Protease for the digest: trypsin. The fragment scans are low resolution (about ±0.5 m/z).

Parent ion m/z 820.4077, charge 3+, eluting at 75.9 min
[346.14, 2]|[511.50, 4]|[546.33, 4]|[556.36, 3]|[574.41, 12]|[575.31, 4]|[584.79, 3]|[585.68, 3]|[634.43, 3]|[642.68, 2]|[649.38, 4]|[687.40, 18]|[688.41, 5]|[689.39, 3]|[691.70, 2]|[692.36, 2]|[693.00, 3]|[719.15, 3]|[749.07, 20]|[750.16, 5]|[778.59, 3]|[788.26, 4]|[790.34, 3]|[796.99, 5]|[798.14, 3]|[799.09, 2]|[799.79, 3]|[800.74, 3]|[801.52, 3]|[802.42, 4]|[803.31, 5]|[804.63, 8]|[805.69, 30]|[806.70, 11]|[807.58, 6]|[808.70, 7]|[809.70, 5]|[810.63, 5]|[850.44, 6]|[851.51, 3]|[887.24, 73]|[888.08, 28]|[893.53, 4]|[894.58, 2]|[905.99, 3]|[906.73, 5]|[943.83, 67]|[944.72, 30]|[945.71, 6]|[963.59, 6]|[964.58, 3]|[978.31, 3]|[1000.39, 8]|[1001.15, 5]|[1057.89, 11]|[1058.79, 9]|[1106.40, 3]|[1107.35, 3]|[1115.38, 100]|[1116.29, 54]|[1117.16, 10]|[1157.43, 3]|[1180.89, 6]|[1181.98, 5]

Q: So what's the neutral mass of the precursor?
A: Using (m/z − 1.00728) × 3, the mass is 2458.201 Da.

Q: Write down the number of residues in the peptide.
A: Residue count: 20.

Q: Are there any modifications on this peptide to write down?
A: Negative.

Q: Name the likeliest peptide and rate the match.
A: VMDDILYLNDVFKDEPYIEK, 0.99

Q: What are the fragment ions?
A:
346.14 b3+
574.41 b5+
575.31 b5+ M+1
634.43 y10++
649.38 y5+
687.40 b6+
688.41 b6+ M+1
749.07 y12++
778.59 y6+
805.69 y13++
850.44 b7+
851.51 b7+ M+1
887.24 y14++
893.53 y7+
894.58 y7+ M+1
905.99 b15++
943.83 y15++
963.59 b8+
964.58 b8+ M+1
1000.39 y16++
1057.89 y17++
1115.38 y18++
1180.89 y19++